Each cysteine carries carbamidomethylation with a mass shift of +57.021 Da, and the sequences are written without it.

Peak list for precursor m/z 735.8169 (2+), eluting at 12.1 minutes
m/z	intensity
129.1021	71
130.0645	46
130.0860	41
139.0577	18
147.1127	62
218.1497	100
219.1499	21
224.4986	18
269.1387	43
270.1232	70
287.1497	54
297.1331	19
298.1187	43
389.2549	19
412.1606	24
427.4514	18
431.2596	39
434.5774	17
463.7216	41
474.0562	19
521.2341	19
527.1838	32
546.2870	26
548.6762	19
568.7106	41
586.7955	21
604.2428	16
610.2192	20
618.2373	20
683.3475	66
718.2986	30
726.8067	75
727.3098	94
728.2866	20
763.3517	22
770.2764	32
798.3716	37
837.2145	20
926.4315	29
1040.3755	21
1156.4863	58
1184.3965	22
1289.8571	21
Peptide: QWDDGADHDNVAK (99%)
Elemental formula: C61H87N19O24
Precursor mass error: +1.4 ppm
Bonds covered: 9 of 12
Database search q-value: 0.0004
Precursor neutral mass: 1469.619 Da
Peak assignments:
| m/z | ion |
|---|---|
| 147.1127 | y1 |
| 218.1497 | y2 |
| 431.2596 | y4 |
| 546.2870 | y5 |
| 683.3475 | y6 |
| 798.3716 | y7 |
| 926.4315 | y9 |
| 463.7216 | y9++ |
| 521.2341 | y10++ |
| 1156.4863 | y11 |
| 1040.3755 | b9 |
| 129.1021 | y1-H2O |
| 130.0860 | y1-NH3 |
| 297.1331 | b2-H2O |
| 298.1187 | b2-NH3 |
| 412.1606 | b3-H2O |
| 527.1838 | b4-H2O |
| 770.2764 | b7-H2O |
| 568.7106 | b10-H2O++ |
| 618.2373 | b11-H2O++ |
| 287.1497 | a2 |
| 726.8067 | precursor-H2O++ |
| 727.3098 | precursor-NH3++ |

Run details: The protein sample was treated with trypsin for digestion. The measurements used Q Exactive as the mass spectrometer and HCD for fragmentation.